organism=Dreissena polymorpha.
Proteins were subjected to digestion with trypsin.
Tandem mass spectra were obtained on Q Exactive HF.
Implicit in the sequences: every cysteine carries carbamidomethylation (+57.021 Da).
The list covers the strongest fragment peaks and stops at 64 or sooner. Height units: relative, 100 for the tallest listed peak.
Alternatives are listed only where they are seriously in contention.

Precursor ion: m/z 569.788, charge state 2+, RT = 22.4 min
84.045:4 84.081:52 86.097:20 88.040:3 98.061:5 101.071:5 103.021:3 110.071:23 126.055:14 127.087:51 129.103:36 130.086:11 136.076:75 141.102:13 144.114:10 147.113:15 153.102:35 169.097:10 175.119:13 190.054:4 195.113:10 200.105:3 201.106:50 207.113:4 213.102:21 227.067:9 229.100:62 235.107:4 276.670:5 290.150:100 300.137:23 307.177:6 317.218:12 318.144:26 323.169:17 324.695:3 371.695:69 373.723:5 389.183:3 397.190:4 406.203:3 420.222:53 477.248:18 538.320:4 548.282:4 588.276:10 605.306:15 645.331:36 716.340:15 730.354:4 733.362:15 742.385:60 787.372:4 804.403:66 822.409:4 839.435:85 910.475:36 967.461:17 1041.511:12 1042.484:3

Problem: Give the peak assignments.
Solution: 175.119: y1+; 548.282: y5+; 645.331: y6+; 323.169: y6++; 742.385: y7+; 371.695: y7++; 839.435: y8+; 420.222: y8++; 910.475: y9+; 1041.511: y10+; 229.100: b2+; 300.137: b3+; 397.190: b4+; 822.409: y8-NH3+; 201.106: a2+; 141.102: int. AP-CO; 169.097: int. AP; 195.113: int. PP; 200.105: int. AQ; 84.045: Q-NH3 immonium; 101.071: Q immonium

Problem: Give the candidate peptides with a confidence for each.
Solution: PMAPPPSAQSR
Confidence in the match: firm, 99%

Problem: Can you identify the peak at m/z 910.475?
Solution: m/z 910.475 is identified as y9+, representing the last 9 residues (APPPSAQSR), charge 1+.

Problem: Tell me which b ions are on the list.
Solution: b2, b3 and b4.